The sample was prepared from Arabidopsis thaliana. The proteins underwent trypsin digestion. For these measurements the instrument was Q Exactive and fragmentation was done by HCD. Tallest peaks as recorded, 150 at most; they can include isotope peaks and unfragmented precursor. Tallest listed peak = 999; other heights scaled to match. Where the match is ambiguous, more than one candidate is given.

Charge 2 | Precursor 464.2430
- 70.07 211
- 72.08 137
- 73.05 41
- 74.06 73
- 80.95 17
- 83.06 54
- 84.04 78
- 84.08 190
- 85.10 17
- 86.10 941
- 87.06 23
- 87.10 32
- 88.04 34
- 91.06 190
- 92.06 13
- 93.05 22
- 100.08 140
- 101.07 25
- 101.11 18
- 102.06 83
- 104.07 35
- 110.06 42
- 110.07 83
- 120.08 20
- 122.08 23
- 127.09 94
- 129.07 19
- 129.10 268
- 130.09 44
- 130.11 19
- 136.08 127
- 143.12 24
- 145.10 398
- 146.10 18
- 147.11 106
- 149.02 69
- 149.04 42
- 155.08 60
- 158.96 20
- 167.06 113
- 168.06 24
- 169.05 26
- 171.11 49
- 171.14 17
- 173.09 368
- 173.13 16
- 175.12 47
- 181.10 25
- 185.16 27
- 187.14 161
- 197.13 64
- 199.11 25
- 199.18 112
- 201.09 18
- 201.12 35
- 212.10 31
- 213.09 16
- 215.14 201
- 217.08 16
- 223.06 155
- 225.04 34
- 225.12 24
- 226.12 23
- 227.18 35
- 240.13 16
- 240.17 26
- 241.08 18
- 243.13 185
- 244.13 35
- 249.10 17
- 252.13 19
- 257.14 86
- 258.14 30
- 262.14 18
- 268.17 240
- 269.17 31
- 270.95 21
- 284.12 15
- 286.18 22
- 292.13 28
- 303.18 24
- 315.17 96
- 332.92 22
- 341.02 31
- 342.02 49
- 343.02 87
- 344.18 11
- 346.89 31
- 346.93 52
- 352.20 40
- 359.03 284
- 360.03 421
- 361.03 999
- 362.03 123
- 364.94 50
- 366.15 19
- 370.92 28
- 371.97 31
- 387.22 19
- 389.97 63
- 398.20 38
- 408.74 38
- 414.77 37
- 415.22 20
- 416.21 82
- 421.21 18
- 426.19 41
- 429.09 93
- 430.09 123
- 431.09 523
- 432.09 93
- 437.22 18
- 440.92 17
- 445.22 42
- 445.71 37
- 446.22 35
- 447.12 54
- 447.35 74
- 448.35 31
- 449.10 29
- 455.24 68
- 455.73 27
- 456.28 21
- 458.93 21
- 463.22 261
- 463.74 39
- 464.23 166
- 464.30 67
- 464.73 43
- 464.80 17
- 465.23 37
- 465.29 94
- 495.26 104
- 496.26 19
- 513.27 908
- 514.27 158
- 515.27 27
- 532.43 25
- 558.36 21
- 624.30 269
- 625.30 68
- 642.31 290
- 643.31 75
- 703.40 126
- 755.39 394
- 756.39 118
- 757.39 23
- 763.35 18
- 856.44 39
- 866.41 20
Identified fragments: immonium P (70.07) | immonium T (74.06) | immonium E-H2O (84.04) | immonium K-NH3 (84.08) | immonium L/I (86.10) | immonium L/I M+1 (87.10) | immonium K (101.11) | immonium E (102.06) | y1-H2O (129.10) | y1-NH3 (130.09) | y1-H2O M+1 (130.11) | a2 (145.10) | a2 M+1 (146.10) | y1 (147.11) | b2-H2O (155.08) | int. PT-CO (171.11) | b2 (173.09) | int. PT-H2O (181.10) | int. TI-CO (187.14) | int. TI-H2O (197.13) | int. PT (199.11) | int. TI (215.14) | int. IE-H2O (225.12) | y2-H2O (226.12) | int. IE (243.13) | y2 (244.13) | y5++ (257.14) | b3-H2O (268.17) | b3-H2O M+1 (269.17) | b3 (286.18) | y3 (315.17) | int. TIE (344.18) | a4 (387.22) | y4-H2O (398.20) | b4 (415.22) | y4 (416.21) | prec-H2O++ (455.24) | y5-H2O (495.26) | y5-H2O M+1 (496.26) | y5 (513.27) | y5 M+1 (514.27) | y5 M+2 (515.27) | y6-H2O (624.30) | y6-H2O M+1 (625.30) | y6 (642.31) | y6 M+1 (643.31) | y7 (755.39) | y7 M+1 (756.39) | y7 M+2 (757.39) | y8 (856.44)
Peptide call: ATIEPTAN[-17.0265]K
How sure: fair